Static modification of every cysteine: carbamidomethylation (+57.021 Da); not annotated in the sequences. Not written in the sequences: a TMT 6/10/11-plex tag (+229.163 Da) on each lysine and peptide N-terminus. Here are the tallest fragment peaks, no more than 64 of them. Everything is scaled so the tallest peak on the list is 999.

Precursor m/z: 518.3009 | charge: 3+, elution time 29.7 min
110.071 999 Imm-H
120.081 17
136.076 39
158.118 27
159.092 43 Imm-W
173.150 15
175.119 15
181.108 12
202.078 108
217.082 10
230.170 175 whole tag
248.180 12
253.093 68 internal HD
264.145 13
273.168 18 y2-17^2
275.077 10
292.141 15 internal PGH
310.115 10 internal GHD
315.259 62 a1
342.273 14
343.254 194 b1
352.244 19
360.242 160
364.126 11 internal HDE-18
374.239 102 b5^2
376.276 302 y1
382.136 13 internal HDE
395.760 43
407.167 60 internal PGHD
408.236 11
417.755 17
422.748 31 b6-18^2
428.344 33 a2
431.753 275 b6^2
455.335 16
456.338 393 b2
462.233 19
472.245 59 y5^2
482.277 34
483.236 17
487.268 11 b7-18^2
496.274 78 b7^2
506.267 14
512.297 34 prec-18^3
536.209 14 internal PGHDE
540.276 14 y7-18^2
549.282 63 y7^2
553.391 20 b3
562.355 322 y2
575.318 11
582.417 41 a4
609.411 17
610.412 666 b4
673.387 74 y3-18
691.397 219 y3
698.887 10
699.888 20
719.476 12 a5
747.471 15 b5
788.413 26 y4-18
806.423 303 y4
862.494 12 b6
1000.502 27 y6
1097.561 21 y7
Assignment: IIPGHDEWK (99%)
Precursor error: -0.4 ppm
Explained intensity: 87%
Backbone bonds with an ion: 8 of 8

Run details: organism=Chryseobacterium sp. P567. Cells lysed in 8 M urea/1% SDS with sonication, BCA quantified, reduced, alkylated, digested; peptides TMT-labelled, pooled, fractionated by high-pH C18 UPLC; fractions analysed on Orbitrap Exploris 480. Sample details: strain: WX1; material: cells; time: 24 h; medium: doxycycline degradation medium. Protease for the digest: trypsin. Mass spectrometer: Orbitrap Exploris 480. Fragmentation method: HCD.